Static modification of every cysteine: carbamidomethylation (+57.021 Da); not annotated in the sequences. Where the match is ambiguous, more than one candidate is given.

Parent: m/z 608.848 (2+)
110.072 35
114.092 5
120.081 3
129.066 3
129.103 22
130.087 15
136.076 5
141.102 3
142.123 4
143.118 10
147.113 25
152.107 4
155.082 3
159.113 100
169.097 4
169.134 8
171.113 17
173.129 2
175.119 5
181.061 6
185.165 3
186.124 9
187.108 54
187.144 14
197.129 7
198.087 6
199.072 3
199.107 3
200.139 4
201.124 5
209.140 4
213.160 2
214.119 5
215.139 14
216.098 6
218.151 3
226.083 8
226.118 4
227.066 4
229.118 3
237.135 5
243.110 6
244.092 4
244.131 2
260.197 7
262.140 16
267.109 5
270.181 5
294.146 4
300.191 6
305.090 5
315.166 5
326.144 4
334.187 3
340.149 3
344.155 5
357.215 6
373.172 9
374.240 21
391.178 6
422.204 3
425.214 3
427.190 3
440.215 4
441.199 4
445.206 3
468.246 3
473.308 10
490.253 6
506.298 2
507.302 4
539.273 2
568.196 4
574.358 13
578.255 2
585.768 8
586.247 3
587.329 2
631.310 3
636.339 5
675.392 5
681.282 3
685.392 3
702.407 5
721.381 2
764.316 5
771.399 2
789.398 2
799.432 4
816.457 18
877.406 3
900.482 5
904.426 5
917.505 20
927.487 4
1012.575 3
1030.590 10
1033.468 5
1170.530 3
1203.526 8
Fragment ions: [(147.113, "y1"), (260.197, "y2"), (374.240, "y3"), (473.308, "y4"), (574.358, "y5"), (816.457, "y7"), (917.505, "y8"), (1030.590, "y9"), (187.108, "b2"), (300.191, "b3"), (129.103, "y1-H2O"), (130.087, "y1-NH3"), (357.215, "y3-NH3"), (685.392, "y6-NH3"), (799.432, "y7-NH3"), (900.482, "y8-NH3"), (1012.575, "y9-H2O"), (169.097, "b2-H2O"), (159.113, "a2"), (173.129, "internal TV-CO"), (185.165, "internal VL-CO"), (186.124, "internal VN-CO"), (187.144, "internal LT-CO"), (197.129, "internal LT-H2O"), (198.087, "internal TN-H2O"), (201.124, "internal TV"), (213.160, "internal VL"), (214.119, "internal VN"), (215.139, "internal LT"), (216.098, "internal TN"), (243.110, "internal NQ"), (315.166, "internal TVN"), (326.144, "internal TNQ-H2O"), (344.155, "internal TNQ"), (445.206, "internal TNQT")]
Sequences that fit:
1. SVLTNQTVNLK | 0.99
Share of listed intensity explained: 58%
Precursor neutral mass: 1215.681 Da

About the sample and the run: Species listed for the study: Spodoptera frugiperda and Trichoplusia ni. Recorded for this sample: strain: Sf21; material: cells; extract: tryptic peptides, high pH reversed-phase prefractionated; method: MaxQuant Andromeda peak list, HCD FTMS. Cleaved with trypsin. Charge deconvolution was applied to those fragments whose charge was readable.